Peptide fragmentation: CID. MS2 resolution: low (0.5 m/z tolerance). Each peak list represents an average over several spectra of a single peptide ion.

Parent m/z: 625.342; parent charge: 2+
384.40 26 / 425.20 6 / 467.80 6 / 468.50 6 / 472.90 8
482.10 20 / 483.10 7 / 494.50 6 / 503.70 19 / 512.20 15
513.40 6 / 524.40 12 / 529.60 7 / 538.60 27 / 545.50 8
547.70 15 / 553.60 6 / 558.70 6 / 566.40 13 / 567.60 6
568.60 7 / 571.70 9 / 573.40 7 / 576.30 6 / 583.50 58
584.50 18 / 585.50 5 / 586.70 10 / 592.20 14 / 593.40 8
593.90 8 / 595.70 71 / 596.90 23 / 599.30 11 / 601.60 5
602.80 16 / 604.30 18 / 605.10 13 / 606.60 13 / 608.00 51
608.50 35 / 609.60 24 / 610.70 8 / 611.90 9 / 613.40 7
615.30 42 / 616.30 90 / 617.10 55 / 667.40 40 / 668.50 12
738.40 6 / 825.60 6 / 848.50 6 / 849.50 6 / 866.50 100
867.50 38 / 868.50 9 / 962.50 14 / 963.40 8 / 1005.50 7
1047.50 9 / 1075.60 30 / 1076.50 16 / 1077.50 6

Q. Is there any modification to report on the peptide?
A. The answer is no.

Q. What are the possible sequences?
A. VQRPGEASHLR (very high, 99%)

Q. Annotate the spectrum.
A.
b3 384.40
y3 425.20
y4 512.20
b5 or b10^2 538.60
y5-17 566.40
y5-17 M+1 567.60
y5 583.50
y5 M+1 584.50
parent-18^2 616.30
b6 667.40
b6 M+1 668.50
b7 738.40
b8 825.60
y8-18 848.50
y8-17 849.50
y8 866.50
y8 M+1 867.50
b9 962.50
b9 M+1 963.40
y9-17 1005.50
b10 1075.60
b10 M+1 1076.50

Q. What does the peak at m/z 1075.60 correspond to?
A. m/z 1075.60 is identified as b10, representing the first 10 residues (VQRPGEASHL), charge 1+.

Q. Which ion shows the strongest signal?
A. m/z 866.50 represents y8, namely the last 8 residues (PGEASHLR), charge 1+.

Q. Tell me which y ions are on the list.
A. y3, y4, y5 and y8.